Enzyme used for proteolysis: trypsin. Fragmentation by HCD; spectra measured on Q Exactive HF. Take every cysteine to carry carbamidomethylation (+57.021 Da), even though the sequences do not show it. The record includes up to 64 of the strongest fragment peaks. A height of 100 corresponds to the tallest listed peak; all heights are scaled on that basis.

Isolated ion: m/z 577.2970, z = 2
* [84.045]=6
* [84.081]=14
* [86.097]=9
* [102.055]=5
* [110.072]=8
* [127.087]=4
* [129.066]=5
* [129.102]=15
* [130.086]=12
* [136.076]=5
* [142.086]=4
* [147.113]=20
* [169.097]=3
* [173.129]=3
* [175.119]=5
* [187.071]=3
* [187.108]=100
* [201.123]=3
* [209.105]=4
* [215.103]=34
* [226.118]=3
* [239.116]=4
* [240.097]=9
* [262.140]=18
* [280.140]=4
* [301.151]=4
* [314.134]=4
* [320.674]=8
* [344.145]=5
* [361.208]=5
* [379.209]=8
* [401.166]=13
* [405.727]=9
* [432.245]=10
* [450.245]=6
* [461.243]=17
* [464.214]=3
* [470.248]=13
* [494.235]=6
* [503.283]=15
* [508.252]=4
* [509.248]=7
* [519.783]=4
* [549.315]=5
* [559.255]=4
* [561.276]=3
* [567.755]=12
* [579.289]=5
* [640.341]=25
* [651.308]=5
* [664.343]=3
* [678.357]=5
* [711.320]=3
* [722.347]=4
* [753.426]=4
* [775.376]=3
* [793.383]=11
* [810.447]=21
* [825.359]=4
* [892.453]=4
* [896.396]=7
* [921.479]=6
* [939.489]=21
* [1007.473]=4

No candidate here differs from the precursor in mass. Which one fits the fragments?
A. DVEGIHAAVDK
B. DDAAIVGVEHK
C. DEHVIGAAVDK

A. How many b and y ions match? 21 for A, 3 for B and 11 for C.

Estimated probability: 99%
Marked peaks:
| m/z | ion |
|---|---|
| 147.113 | y1 |
| 262.140 | y2 |
| 361.208 | y3 |
| 432.245 | y4 |
| 503.283 | y5 |
| 640.341 | y6 |
| 320.674 | y6(2+) |
| 753.426 | y7 |
| 810.447 | y8 |
| 405.727 | y8(2+) |
| 939.489 | y9 |
| 470.248 | y9(2+) |
| 519.783 | y10(2+) |
| 215.103 | b2 |
| 344.145 | b3 |
| 401.166 | b4 |
| 651.308 | b6 |
| 722.347 | b7 |
| 793.383 | b8 |
| 892.453 | b9 |
| 1007.473 | b10 |
| 129.102 | y1-18 |
| 130.086 | y1-17 |
| 921.479 | y9-18 |
| 461.243 | y9-18(2+) |
| 775.376 | b8-18 |
| 187.108 | a2 |
| 187.071 | int. EG |
| 209.105 | int. HA |
| 280.140 | int. HAA |
| 379.209 | int. GIHA |
| 84.045 | E-18 immonium |
| 84.081 | K-17 immonium |
| 86.097 | L/I immonium |
| 102.055 | E immonium |
| 110.072 | H immonium |